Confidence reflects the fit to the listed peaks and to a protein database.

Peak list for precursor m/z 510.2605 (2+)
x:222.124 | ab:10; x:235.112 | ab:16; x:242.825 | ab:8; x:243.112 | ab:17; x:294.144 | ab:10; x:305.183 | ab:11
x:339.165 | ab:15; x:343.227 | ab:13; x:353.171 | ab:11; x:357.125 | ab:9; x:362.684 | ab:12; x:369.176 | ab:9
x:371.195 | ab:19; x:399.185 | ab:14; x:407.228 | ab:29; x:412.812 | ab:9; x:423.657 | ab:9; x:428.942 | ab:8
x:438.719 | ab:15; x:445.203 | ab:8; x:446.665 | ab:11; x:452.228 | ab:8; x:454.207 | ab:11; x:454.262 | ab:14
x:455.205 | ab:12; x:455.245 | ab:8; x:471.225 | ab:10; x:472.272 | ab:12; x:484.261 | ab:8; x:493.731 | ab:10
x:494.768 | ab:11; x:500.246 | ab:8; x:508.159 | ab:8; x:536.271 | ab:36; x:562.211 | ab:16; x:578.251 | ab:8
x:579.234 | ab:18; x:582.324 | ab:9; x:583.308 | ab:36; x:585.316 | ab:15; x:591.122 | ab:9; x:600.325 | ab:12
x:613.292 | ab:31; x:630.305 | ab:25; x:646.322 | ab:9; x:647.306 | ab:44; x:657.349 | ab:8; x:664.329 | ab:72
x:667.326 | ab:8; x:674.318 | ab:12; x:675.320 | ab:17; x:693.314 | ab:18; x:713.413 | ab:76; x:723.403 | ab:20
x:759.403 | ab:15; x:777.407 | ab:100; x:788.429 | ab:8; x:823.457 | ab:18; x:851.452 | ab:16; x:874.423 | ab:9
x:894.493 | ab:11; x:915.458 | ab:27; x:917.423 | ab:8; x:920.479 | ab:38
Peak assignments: 294.14 y2; 407.23 y3; 536.27 y4; 664.33 y5; 777.41 y6; 243.11 b2; 613.29 b5; 472.27 y4-CH4SO; 646.32 y5-H2O; 647.31 y5-NH3; 713.41 y6-CH4SO; 759.40 y6-H2O; 339.17 b3-NH3
Best hit: NQLQEIM(+15.99)K
Match confidence: secure
PTMs: oxidation on M7 | Error: -5.2 ppm | Share of listed intensity explained: 41% | Cleavages seen: 5 of 7 | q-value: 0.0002 | Neutral mass: 1018.506 Da | Order not fixed by the main ion series: N1-Q2, M7-K8

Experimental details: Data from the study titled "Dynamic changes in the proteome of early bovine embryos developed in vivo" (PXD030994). Sample organism: Bos taurus. Conditions of this sample: strain: Holstein (donor dams); material: pooled embryos; setting: developed in vivo; time: blastocyst. Peptides were generated by digestion with trypsin. The peptides were measured on timsTOF Pro.